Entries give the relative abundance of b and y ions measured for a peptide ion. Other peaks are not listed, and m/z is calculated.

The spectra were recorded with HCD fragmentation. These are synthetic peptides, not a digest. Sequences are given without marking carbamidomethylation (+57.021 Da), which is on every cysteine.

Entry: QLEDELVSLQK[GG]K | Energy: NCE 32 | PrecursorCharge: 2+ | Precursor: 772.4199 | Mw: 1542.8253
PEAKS
147.113  0.120 "y1"
242.150  0.180 "b2"
371.193  0.130 "b3"
389.251  0.420 "y2"
517.309  0.190 "y3"
615.262  0.060 "b5"
630.393  0.210 "y4"
717.425  1.000 "y5"
816.494  0.560 "y6"
929.578  0.250 "y7"
1058.620  0.130 "y8"
1173.647  0.230 "y9"
1302.690  0.330 "y10"

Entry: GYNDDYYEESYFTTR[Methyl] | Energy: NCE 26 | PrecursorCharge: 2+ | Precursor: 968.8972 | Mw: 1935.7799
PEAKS
189.135  0.040 "y1"
221.092  0.110 "b2"
290.182  0.060 "y2"
335.135  0.070 "b3"
391.230  0.150 "y3"
450.162  0.110 "b4"
538.298  0.220 "y4"
565.189  0.120 "b5"
701.362  0.180 "y5"
728.252  0.170 "b6"
788.394  0.380 "y6"
858.855  0.040 "y13 2+"
891.316  0.080 "b7"
917.436  0.440 "y7"
1020.358  0.040 "b8"
1046.479  0.780 "y8"
1149.401  0.020 "b9"
1209.542  1.000 "y9"
1236.433  0.020 "b10"
1372.606  0.310 "y10"
1487.633  0.180 "y11"
1602.659  0.120 "y12"
1716.702  0.020 "y13"

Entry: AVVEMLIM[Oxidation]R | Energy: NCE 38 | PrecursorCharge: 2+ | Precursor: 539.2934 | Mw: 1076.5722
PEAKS
171.113  1.000 "b2"
175.119  0.800 "y1"
270.181  0.187 "b3"
322.154  0.107 "y2"
399.224  0.093 "b4"
435.238  0.307 "y3"
548.323  0.333 "y4"
679.363  0.547 "y5"
808.406  0.560 "y6"
907.474  0.320 "y7"

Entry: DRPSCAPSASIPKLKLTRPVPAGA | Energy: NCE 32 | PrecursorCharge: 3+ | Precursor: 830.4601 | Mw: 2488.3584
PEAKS
147.076  0.061 "y2"
272.135  0.121 "b2"
315.166  0.394 "y4"
344.148  0.061 "b6 2+"
392.674  0.061 "b7 2+"
436.190  0.091 "b8 2+"
471.709  0.061 "b9 2+"
511.287  0.061 "y6"
515.225  0.212 "b10 2+"
561.853  0.091 "y11 2+"
616.251  0.061 "b5"
625.901  0.030 "y12 2+"
667.389  0.121 "y7"
674.427  1.000 "y13 2+"
684.340  0.030 "b13 2+"
687.288  0.333 "b6"
740.882  0.212 "b14 2+"
768.436  0.333 "y8"
774.485  0.061 "y15 2+"
804.930  0.121 "b15 2+"
861.472  0.061 "b16 2+"
881.520  0.667 "y9"
902.046  0.091 "y18 2+"
942.410  0.061 "b9"
990.046  0.121 "b18 2+"
1009.615  0.576 "y10"
1029.442  0.455 "b10"
1088.107  0.151 "b20 2+"
1109.622  0.091 "y22 2+"
1122.699  0.455 "y11"
1142.526  0.788 "b11"
1347.847  0.485 "y13"

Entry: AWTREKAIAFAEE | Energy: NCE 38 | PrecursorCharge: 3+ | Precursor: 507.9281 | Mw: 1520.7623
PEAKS
148.060  1.000 "y1"
258.124  0.200 "b2"
277.103  0.030 "y2"
386.709  0.020 "b6 2+"
422.227  0.120 "b7 2+"
478.769  0.040 "b8 2+"
514.288  0.050 "b9 2+"
515.273  0.060 "b4"
587.822  0.030 "b10 2+"
623.341  0.010 "b11 2+"
644.315  0.060 "b5"
772.410  0.070 "b6"
843.447  0.140 "b7"
956.531  0.050 "b8"
1027.568  0.060 "b9"

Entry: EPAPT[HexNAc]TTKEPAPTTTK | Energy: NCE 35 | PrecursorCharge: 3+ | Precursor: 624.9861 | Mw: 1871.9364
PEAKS
147.113  0.210 "y1"
175.108  0.010 "y3 2+"
227.103  0.050 "b2"
248.160  0.350 "y2"
274.158  0.030 "y5 2+"
298.140  0.020 "b3"
349.208  0.250 "y3"
358.203  0.020 "y7 2+"
486.772  0.010 "y9 2+"
547.309  0.890 "y5"
587.819  0.080 "y11 2+"
618.346  0.110 "y6"
715.398  1.000 "y7"
844.441  0.290 "y8"
972.536  0.290 "y9"
1073.584  0.280 "y10"
1174.631  0.230 "y11"

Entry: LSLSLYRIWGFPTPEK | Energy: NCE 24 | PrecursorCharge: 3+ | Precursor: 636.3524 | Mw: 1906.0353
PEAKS
147.113  0.022 "y1"
201.123  0.461 "b2"
286.158  0.045 "y5 2+"
314.207  0.022 "b3"
373.208  0.135 "y3"
401.239  0.056 "b4"
417.248  0.034 "b7 2+"
514.324  0.011 "b5"
566.829  0.022 "b9 2+"
571.309  0.169 "y5"
595.340  0.022 "b10 2+"
615.835  0.067 "y10 2+"
668.874  0.011 "b11 2+"
697.367  0.348 "y11 2+"
718.377  0.022 "y6"
753.909  0.348 "y12 2+"
775.398  0.157 "y7"
797.425  1.000 "y13 2+"
833.488  0.022 "b7"
853.967  0.876 "y14 2+"
897.483  0.629 "y15 2+"
946.572  0.045 "b8"
961.478  0.045 "y8"
1074.562  0.011 "y9"